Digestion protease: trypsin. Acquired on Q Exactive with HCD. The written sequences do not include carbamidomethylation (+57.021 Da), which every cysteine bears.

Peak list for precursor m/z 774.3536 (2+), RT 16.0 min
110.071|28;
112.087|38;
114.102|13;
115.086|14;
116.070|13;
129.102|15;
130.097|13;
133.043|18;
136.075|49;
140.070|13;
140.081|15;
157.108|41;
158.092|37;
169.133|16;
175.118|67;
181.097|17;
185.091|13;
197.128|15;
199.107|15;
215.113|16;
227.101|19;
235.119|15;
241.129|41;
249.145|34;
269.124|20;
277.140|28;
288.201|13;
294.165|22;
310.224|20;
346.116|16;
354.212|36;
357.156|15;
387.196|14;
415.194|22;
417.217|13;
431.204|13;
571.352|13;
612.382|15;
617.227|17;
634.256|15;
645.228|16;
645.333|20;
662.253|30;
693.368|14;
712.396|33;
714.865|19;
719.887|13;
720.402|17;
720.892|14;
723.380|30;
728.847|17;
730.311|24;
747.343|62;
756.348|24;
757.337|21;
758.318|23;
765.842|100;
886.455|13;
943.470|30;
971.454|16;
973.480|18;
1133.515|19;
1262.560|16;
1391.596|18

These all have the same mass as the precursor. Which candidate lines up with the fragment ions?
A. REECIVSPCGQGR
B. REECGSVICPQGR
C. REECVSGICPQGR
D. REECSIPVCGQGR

The peptide is REECSIPVCGQGR (D).

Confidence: firm, 99%
Peak annotations: 175.118 = y1 | 417.217 = y4 | 886.455 = y8 | 973.480 = y9 | 1133.515 = y10 | 1262.560 = y11 | 1391.596 = y12 | 415.194 = b3 | 662.253 = b5 | 971.454 = b8 | 157.108 = y1-H2O | 158.092 = y1-NH3 | 215.113 = y2-NH3 | 756.348 = y7-NH3 | 269.124 = b2-NH3 | 645.228 = b5-NH3 | 757.337 = b6-H2O | 758.318 = b6-NH3 | 634.256 = a5 | 765.842 = precursor-NH3++ | 346.116 = internal CGQ | 357.156 = internal PVC | 112.087 = imm R-NH3 | 133.043 = imm C(cam)